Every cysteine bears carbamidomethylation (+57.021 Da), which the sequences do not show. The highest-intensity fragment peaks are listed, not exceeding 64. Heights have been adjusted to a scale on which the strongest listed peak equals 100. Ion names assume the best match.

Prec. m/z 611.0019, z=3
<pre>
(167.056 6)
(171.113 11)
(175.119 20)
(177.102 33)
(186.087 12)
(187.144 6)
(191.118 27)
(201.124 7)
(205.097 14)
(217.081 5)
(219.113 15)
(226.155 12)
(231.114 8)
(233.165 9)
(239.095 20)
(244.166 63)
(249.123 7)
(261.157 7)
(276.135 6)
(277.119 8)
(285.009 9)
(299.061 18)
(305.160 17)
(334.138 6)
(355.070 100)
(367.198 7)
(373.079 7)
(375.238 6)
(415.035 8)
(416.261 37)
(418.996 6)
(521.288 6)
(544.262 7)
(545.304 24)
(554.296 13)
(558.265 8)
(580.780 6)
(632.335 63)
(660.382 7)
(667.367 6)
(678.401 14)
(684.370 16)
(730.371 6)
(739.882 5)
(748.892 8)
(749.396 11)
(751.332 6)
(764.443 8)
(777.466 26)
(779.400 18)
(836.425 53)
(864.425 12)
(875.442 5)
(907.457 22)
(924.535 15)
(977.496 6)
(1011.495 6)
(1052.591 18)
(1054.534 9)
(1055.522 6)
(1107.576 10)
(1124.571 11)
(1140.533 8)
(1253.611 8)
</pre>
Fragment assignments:
- y1+ +R, 175.119
- y4+ +GAL, 416.261
- y5+ +E, 545.304
- y6+ +S, 632.335
- y7+ +F, 779.400
- y8+ +G, 836.425
- y9+ +A, 907.457
- y10+ +F, 1054.534
- y16+++, 554.296
- b2+ +IG, 171.113
- b7+, 678.401
- b8+ +V, 777.466
- b9+ +F, 924.535
- b11+ +AG, 1052.591
- y14-NH3++, 730.371
- b7-H2O+, 660.382
- internal-FAG, 276.135
Likeliest peptide: IGAIHSVVFAGFSEGALR (confidence 0.75); or LGAIHSVVFAGFSEGALR (confidence 0.25)
The sequence fits with Ile and with Leu.
Observed mass: 1829.984 Da

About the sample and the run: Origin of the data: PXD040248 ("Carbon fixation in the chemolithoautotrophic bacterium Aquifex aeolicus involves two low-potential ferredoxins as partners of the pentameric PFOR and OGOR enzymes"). The sample comes from Aquifex aeolicus. The sample: strain: VF5; material: cells; medium: SME mineral medium with H2/CO2 and thiosulfate; time: late exponential phase; extract: soluble fraction. Protease: trypsin. The instrument in this experiment was Q Exactive; ions were fragmented by HCD.